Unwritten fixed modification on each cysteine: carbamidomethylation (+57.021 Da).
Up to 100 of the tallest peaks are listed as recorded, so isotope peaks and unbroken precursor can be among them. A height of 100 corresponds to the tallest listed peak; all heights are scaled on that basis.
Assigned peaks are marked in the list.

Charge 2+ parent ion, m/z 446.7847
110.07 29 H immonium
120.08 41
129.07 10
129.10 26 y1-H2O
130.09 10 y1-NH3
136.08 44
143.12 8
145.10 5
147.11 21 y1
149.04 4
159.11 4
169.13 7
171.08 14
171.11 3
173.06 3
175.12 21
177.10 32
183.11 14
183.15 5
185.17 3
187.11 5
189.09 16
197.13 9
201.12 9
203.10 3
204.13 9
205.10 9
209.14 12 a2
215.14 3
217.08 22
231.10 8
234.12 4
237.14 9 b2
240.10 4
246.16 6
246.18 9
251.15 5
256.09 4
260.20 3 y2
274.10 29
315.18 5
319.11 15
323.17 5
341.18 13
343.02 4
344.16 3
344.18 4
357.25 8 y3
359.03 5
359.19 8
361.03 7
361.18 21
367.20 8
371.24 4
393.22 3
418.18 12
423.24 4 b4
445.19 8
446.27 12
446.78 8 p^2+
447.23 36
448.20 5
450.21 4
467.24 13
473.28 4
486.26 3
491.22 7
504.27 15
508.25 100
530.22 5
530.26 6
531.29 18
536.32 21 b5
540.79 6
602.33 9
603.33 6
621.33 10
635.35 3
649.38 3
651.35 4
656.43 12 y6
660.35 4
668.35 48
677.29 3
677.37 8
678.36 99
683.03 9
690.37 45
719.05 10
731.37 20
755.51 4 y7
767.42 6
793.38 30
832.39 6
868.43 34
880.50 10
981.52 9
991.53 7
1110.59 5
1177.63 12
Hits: {"HVSVLPIK": "probable, 90%"}
Chemical formula: C42H73N11O10
Calculated monoisotopic mass: 891.5542 Da
Share of listed intensity explained: 13%
Cleavages seen: 6 of 7
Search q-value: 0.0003
Measured neutral mass: 891.555 Da
Apparently also in the isolation window: TDGIFGER [z=2] - y1 175.12, b2 217.08, b3 274.10, y3 361.18, y4 508.25, y5 621.33, y6 678.36, y7 793.38

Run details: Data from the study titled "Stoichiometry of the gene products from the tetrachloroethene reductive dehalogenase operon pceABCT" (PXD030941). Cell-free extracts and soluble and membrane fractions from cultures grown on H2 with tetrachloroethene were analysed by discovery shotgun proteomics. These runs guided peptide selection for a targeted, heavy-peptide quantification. Proteolysis was carried out with trypsin. The mass spectrometer used for acquisition was Orbitrap Exploris 480.